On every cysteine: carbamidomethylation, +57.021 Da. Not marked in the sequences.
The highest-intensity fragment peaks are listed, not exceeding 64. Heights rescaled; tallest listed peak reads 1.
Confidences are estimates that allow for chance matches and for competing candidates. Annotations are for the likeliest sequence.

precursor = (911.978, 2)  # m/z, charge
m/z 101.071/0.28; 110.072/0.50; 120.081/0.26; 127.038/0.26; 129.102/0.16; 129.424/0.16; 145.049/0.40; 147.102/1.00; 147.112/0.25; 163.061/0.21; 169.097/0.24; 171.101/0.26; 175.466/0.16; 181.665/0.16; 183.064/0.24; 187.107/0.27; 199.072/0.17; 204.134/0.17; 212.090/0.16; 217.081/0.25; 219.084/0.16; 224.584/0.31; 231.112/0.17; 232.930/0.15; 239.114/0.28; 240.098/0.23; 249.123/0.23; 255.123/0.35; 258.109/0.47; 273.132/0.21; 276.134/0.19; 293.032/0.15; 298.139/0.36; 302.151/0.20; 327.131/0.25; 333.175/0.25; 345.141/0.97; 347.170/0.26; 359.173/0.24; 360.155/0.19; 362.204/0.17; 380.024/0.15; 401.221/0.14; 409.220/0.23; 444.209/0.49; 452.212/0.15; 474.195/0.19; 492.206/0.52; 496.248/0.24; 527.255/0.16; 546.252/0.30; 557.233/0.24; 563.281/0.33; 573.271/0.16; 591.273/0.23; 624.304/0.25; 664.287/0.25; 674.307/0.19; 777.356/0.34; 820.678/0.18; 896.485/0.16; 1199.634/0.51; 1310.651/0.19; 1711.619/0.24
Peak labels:
y1: 147.112
y2: 204.134
y4: 362.204
y8: 777.356
y12: 1199.634
b4: 409.220
b5: 496.248
b6: 624.304
y1-H2O: 129.102
y2-NH3: 187.107
imm Q: 101.071
imm H: 110.072
Likeliest peptide: GITHSQPVLICGPTGTGK
Estimated confidence: 90%
Modified residues: only the fixed ones
Theoretical neutral mass: 1821.9407 Da
Intensity explained: 20%
Source protein: AAA+ ATPase domain-containing protein (CHLRE_02g107050v5, A0A2K3E2P7)
Neutral mass: 1821.941 Da

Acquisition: The sample comes from Chlamydomonas reinhardtii. Experimental condition: strain: 21gr (CC-1690, mt+); genotype: wild type; material: cilia. Proteins were digested with trypsin. Fragment spectra were generated by HCD and measured on Q Exactive HF.